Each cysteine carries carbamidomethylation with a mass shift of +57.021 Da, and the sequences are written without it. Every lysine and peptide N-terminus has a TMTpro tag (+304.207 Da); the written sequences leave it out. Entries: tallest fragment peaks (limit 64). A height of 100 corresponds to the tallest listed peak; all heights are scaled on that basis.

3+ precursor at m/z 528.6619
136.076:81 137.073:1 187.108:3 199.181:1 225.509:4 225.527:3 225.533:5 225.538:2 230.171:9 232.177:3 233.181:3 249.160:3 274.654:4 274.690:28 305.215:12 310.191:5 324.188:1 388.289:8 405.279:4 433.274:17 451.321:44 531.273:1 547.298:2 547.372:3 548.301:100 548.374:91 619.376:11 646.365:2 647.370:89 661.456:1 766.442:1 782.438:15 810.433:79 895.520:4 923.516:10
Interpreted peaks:
mz,ion
451.321,y1
548.374,y2
274.690,y2^2+
661.456,y3
433.274,b1
548.301,b2
647.370,b3
810.433,b4
923.516,b5
531.273,b2-NH3
405.279,a1
619.376,a3
782.438,a4
895.520,a5
136.076,immonium Y
305.215,tag ion
Peptide: QDVYLLPK
How sure: 99%
Runners-up: -
Molecular formula: C62[13C]14H124N12[15N]4O19
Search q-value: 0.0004
Observed mass: 1582.964 Da
Residues whose order the peaks leave open: none

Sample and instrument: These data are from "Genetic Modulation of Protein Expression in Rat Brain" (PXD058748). Sampled organism(s): Rattus norvegicus. Recorded for this sample: material: whole brain. Enzyme: trypsin. Fragmentation was carried out by HCD, with Orbitrap Fusion as the instrument.